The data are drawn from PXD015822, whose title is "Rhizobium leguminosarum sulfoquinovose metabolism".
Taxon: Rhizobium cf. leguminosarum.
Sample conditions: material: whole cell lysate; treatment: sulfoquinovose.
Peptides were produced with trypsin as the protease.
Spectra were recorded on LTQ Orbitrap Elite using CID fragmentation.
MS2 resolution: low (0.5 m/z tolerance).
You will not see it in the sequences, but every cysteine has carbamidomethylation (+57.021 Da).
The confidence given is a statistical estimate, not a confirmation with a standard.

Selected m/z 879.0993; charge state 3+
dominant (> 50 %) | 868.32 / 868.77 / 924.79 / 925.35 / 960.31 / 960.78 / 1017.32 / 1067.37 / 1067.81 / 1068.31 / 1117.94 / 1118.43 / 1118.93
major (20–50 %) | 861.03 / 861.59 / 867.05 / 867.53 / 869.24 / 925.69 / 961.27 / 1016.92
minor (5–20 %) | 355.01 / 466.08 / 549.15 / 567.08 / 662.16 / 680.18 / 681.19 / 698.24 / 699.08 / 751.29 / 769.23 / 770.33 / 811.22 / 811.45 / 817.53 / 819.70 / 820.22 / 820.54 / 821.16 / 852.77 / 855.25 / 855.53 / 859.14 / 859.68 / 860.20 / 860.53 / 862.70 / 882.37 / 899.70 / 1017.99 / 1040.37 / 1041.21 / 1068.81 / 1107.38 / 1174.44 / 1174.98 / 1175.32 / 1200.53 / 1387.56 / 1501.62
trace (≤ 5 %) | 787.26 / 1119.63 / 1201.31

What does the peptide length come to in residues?
A total of 24 residues.

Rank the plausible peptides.
  EGTLTTIALPHDWCGYGEVIAGFK, 0.99

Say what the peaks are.
698.24 [b7-H2O], 699.08 [b7-H2O+i], 751.29 [y13^2], 787.26 [b8], 819.70 [y14^2], 868.77 [y15^2], 882.37 [b9-H2O], 925.35 [y16^2], 960.78 [y17^2], 1017.32 [y18^2], 1040.37 [y10], 1067.81 [y19^2], 1117.94 [y20^2], 1174.98 [y21^2], 1200.53 [y11], 1501.62 [y13]

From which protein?
ABC transporter substrate-binding protein (ELI19_14445, A0ABD7PTY6, Rhizobium leguminosarum), residues 38 to 61; number of other genes with the same peptide: 6.

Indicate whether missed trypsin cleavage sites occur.
Count: 0.